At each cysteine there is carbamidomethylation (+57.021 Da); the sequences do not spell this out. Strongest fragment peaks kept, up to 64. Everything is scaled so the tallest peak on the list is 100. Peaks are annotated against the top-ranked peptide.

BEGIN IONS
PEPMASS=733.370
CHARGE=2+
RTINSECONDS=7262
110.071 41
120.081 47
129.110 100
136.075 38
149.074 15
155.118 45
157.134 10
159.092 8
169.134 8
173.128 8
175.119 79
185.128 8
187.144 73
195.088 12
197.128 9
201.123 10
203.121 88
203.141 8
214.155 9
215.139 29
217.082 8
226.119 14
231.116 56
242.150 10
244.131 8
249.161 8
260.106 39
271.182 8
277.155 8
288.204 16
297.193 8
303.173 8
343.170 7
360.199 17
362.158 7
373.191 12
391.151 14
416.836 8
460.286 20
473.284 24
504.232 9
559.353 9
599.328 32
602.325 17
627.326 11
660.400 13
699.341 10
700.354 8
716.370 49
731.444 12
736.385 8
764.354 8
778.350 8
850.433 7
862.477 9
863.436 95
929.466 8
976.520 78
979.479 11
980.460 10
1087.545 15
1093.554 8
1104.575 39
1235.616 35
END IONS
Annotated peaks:
ion	m/z
y1 +R	175.12
y3 +NA	360.20
y4 +I	473.28
y5 +E	602.33
y6 +N	716.37
y7 +F	863.44
y8 +L	976.52
y9 +Q	1104.58
y10 +M	1235.62
b2 +VM	231.12
b3 +M	362.16
y3-NH3	343.17
y6-NH3	699.34
y9-NH3	1087.55
a2	203.12
int(QL-CO)	214.16
int(QL)	242.15
int(MQ)	260.11
int(MQL)	373.19
int(MMQL)	504.23
imm F	120.08
Best candidate: VMMQLFNEINAR
Match probability: 99%
Could also be: none found
Modified residues: none | Cleavages seen: 9 of 11 | Termini: one end was not made by the enzyme | Order not fixed by the main ion series: V1-M2, N10-A11

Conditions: Sample organism: Homo sapiens. Experimental condition: material: brain tissue, entorhinal cortex; clinical group: Alzheimer's disease (Braak stage III-IV); extract: NAS-d3 chemical acetylation, unenriched peptides (global proteome and acetylome). Proteins were digested with trypsin. Tandem mass spectra were obtained on Q Exactive HF by means of HCD fragmentation.